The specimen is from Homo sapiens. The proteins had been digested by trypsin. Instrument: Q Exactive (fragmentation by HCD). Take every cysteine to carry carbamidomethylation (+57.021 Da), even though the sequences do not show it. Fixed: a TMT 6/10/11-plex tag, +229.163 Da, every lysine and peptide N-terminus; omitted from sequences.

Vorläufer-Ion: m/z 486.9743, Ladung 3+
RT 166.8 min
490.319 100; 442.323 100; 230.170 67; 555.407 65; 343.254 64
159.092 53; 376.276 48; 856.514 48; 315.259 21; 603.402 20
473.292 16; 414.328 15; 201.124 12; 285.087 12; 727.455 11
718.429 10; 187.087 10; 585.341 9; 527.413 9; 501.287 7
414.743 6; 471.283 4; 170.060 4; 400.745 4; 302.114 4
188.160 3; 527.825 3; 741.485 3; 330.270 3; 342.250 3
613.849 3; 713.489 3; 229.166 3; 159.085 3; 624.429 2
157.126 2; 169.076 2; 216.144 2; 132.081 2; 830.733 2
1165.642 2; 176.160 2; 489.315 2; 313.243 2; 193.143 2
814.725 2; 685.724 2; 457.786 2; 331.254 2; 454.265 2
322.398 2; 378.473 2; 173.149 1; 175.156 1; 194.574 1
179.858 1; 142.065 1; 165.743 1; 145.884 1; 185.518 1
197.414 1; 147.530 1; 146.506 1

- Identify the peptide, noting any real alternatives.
  LVLWDINK - 99%

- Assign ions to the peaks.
  imm. W 159.092
intact tag 230.170
int. WD 302.114
a1+ 315.259
b1+ 343.254
y1+ 376.276
a2+ 414.328
b2+ 442.323
y2-NH3+ 473.292
y2+ 490.319
a3+ 527.413
b3+ 555.407
y3+ 603.402
a4+ 713.489
y4+ 718.429
b4+ 741.485
b5+ 856.514

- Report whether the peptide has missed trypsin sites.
  No missed sites.